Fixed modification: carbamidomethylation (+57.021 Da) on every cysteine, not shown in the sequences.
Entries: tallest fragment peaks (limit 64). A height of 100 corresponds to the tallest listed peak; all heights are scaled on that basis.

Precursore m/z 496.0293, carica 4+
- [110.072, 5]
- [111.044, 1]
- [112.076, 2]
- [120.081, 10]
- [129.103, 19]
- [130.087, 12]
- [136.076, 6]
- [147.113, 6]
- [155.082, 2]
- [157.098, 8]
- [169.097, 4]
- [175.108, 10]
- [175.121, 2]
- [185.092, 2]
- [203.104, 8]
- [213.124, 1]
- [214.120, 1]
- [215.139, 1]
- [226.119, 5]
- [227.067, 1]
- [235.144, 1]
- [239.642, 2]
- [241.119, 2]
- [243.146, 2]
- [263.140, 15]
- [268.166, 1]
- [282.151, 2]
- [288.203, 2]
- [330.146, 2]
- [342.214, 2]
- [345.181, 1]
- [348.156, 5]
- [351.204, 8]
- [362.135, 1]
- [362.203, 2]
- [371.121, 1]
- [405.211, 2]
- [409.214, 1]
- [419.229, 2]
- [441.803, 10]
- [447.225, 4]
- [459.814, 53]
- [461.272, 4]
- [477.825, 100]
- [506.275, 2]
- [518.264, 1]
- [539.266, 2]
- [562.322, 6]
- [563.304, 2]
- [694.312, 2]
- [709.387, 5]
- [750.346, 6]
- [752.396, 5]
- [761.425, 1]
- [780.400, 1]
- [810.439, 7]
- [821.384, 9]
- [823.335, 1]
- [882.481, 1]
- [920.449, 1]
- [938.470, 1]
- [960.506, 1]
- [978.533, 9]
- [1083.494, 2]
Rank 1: PGLTHGVVNKPATFTVNTK
Chance of being right: 99%
Precursor error: +4.5 ppm; Share of listed intensity explained: 28%; Organism: Homo sapiens; Order not fixed by the main ion series: P1-G2, T4-H5, N9-K10, P11-A12, N17-T18
Fragment matches: 110.072 is imm. H | 120.081 is imm. F | 129.103 is y1-18 | 130.087 is y1-17 | 147.113 is y1 | 155.082 is b2 | 268.166 is b3 | 282.151 is b6^2 | 342.214 is internal-VNK | 345.181 is y3-17 | 351.204 is b4-18 | 362.203 is y3 | 461.272 is y4 | 506.275 is b5 | 518.264 is internal-PATFT | 562.322 is y5 | 563.304 is b6 | 709.387 is y6 | 752.396 is b15-17^2 | 761.425 is b8 | 810.439 is y7 | 960.506 is y9-18 | 978.533 is y9

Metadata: This sample is of Homo sapiens origin. The experiment used HCD for fragmentation.